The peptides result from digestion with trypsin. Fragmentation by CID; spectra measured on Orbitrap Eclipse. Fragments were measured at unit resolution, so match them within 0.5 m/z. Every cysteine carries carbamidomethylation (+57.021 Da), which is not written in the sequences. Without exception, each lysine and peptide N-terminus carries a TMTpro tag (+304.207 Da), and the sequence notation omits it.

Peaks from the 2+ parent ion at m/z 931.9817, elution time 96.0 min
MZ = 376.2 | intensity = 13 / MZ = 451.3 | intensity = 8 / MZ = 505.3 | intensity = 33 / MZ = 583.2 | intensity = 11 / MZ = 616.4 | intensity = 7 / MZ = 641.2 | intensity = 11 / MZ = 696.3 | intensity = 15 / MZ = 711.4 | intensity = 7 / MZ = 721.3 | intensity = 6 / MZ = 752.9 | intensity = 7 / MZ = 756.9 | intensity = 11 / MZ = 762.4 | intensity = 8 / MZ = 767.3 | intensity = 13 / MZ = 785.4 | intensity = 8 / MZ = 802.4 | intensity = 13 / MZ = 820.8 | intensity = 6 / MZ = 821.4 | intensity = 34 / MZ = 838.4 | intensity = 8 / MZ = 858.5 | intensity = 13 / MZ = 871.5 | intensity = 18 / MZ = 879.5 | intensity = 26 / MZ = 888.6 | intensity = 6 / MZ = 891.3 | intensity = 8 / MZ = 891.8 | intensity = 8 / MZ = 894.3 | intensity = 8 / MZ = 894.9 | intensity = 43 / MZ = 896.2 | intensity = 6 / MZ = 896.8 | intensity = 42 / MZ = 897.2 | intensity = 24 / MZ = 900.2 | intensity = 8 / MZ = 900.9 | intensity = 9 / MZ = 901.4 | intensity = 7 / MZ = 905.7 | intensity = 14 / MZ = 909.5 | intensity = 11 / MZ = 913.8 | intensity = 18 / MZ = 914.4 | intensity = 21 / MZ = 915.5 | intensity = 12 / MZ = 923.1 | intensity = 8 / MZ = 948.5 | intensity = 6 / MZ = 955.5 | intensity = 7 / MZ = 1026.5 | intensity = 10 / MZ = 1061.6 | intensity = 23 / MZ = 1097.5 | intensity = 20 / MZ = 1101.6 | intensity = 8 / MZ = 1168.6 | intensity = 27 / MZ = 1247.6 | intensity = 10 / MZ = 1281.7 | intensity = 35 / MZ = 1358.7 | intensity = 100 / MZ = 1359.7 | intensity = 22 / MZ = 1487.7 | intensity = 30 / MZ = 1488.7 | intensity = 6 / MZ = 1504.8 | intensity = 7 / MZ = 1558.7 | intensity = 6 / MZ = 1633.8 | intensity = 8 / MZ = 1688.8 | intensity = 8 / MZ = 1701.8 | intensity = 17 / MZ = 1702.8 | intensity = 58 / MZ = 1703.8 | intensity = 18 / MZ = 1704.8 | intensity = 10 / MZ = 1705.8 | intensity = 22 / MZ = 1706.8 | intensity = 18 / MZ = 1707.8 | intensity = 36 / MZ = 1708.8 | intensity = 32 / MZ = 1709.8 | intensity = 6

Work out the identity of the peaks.
y5: 616.4
y6: 802.4
y8: 1101.6
y10: 1358.7
y11: 1487.7
b1: 376.2
b2: 505.3
b4: 762.4
b5: 948.5
b6: 1061.6
b7: 1247.6
b9: 1504.8
b11: 1688.8
y6-NH3: 785.4
precursor-H2O 2+: 923.1
y10 isotope: 1359.7
y11 isotope: 1488.7

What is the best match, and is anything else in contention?
AEPCWLWQELAR
Confidence: very strong

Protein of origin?
Acetylornithine aminotransferase (KY5_0298c, A0A291Q1E7), residues 492 to 503.

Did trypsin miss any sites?
Zero missed sites.

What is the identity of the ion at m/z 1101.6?
The annotation at m/z 1101.6 is y8, which stands for the last 8 residues (WLWQELAR), charge 1+.

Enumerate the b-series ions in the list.
b1, b2, b4, b5, b6, b7, b9 and b11.